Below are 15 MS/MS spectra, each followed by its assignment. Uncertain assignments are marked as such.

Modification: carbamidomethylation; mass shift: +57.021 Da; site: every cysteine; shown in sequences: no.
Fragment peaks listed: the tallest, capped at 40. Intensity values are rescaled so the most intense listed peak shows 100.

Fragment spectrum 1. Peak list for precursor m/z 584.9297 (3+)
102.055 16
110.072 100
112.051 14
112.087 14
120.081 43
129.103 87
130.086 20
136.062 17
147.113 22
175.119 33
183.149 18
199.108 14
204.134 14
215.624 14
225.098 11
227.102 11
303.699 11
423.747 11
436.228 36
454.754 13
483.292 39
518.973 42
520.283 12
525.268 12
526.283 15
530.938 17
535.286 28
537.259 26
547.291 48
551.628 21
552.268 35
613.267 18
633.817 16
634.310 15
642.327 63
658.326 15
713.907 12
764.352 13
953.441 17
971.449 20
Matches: no peptide assigned

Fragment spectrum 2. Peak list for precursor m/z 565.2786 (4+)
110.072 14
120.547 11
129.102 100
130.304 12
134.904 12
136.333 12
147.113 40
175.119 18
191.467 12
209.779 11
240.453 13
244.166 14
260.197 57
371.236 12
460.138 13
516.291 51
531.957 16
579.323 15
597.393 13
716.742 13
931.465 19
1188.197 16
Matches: unassigned

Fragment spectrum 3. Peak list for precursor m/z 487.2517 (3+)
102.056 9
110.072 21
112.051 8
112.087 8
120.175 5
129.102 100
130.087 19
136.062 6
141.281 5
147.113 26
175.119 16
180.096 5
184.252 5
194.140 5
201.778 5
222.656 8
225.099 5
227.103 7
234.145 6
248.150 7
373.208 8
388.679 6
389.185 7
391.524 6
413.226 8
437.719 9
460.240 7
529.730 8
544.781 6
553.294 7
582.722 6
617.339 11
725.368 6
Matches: no reliable match

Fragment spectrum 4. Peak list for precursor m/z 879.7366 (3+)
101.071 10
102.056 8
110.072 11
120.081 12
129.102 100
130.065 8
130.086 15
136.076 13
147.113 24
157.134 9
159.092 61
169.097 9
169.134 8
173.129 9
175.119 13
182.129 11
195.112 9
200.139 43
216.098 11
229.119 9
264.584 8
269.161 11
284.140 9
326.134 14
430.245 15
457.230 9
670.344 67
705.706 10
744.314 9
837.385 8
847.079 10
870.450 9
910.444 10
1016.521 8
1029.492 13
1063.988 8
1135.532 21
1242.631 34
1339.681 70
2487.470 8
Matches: no reliable match

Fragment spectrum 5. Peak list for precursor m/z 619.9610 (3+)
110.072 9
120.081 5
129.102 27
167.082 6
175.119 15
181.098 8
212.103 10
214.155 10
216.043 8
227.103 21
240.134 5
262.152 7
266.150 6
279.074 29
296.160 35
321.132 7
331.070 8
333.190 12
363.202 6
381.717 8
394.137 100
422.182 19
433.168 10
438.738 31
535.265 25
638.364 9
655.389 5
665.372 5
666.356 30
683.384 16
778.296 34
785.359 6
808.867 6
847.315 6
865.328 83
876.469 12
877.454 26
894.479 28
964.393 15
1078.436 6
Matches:
- QLVRGEPNVSY(ph)ICSR (0.99)
Fragment matches:
110.072 9 ?
120.081 5 ?
129.102 27 ?
167.082 6 ?
175.119 15 y1
181.098 8 ?
212.103 10 internal PN
214.155 10 a2
216.043 8 Imm-Y(ph)
227.103 21 internal EP
240.134 5 ?
262.152 7 y2
266.150 6 ?
279.074 29 ?
296.160 35 ?
321.132 7 ?
331.070 8 internal SY(ph)
333.190 12 b6-18^2
363.202 6 ?
381.717 8 b7-18^2
394.137 100 ?
422.182 19 y3
433.168 10 y6^2
438.738 31 b8-18^2
535.265 25 y4
638.364 9 ?
655.389 5 a6
665.372 5 b6-18
666.356 30 b6-17
683.384 16 b6
778.296 34 y5
785.359 6 ?
808.867 6 y13^2
847.315 6 y6-18
865.328 83 y6
876.469 12 b8-18
877.454 26 b8-17
894.479 28 b8
964.393 15 y7
1078.436 6 y8

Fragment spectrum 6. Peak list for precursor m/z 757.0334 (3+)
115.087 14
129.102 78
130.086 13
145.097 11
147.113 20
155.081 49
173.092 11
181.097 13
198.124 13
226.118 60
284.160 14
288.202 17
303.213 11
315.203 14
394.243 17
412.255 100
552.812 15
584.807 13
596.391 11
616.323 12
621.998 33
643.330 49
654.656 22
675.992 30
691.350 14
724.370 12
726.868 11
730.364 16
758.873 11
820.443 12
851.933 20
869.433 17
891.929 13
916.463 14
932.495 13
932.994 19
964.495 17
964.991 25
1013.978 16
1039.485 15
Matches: unidentified

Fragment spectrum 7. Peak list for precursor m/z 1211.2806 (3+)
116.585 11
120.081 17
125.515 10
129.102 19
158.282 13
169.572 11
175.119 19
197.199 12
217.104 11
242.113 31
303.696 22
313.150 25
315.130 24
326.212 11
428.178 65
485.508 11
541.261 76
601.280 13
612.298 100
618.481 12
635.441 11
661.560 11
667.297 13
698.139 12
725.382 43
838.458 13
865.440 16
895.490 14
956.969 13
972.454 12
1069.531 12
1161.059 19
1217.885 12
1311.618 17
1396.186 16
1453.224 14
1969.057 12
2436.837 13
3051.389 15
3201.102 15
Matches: unassigned

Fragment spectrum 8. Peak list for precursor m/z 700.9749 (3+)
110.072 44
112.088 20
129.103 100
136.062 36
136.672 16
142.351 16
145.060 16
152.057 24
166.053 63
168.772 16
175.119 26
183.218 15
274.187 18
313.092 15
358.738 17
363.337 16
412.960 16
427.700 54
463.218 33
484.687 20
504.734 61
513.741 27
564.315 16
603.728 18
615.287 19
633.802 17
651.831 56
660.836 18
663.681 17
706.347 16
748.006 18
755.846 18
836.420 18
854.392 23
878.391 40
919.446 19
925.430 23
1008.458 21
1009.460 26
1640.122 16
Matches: no peptide assigned

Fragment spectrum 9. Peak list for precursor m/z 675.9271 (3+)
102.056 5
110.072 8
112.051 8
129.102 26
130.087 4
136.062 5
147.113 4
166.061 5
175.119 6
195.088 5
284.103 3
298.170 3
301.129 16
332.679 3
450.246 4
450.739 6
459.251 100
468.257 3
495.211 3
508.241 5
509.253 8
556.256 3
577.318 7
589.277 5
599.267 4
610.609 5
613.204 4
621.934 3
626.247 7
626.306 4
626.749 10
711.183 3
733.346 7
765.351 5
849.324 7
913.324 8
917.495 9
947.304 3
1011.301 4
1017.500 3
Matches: not identified

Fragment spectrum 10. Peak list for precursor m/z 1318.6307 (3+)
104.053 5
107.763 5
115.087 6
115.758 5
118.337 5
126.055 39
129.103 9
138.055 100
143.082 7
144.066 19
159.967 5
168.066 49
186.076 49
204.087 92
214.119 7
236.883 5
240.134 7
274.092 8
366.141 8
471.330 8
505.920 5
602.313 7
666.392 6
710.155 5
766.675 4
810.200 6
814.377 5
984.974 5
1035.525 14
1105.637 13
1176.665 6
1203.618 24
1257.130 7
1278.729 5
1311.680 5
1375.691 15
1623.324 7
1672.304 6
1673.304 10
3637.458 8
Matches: no reliable match

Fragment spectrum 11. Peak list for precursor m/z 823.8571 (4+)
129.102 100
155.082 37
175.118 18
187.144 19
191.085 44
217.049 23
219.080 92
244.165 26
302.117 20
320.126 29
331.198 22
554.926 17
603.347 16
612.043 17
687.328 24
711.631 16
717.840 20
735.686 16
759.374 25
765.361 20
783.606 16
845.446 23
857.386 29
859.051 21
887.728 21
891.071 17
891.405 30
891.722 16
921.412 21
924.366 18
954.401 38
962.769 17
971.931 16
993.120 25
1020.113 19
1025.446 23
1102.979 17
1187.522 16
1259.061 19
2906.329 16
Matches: not identified

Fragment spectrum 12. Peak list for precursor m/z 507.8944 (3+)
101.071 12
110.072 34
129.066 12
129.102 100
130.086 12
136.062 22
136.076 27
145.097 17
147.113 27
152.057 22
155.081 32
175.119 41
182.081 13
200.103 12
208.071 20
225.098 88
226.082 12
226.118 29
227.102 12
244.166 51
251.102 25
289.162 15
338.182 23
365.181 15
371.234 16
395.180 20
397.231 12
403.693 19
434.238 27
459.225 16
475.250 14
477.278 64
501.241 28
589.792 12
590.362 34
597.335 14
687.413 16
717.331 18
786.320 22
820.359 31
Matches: none found

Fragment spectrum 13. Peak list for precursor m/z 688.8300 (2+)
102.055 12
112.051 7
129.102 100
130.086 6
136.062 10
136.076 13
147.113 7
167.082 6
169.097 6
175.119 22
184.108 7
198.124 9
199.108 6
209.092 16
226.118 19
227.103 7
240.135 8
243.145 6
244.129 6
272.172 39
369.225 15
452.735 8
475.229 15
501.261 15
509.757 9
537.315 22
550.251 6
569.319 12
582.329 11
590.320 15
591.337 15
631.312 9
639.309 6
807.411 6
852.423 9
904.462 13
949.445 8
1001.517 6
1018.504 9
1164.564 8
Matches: none found

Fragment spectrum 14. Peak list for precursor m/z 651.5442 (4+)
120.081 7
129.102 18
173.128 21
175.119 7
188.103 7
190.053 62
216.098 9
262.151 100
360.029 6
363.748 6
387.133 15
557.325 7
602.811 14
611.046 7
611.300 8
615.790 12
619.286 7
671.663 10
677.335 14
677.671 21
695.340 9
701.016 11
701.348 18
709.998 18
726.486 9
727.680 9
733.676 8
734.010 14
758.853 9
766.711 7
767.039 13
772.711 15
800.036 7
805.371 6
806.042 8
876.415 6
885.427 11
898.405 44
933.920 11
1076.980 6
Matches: no reliable match

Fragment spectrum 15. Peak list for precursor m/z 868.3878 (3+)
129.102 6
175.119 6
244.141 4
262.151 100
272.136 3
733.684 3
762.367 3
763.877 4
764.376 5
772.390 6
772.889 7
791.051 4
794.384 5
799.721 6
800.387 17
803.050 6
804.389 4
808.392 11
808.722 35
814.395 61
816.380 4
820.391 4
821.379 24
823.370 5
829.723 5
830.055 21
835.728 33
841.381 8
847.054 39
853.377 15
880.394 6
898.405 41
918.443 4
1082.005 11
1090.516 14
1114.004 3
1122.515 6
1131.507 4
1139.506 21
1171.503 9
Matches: none found

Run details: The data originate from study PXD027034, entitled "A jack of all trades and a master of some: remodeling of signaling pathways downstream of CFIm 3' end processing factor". The sample is from Homo sapiens. Spectra from Q Exactive HF.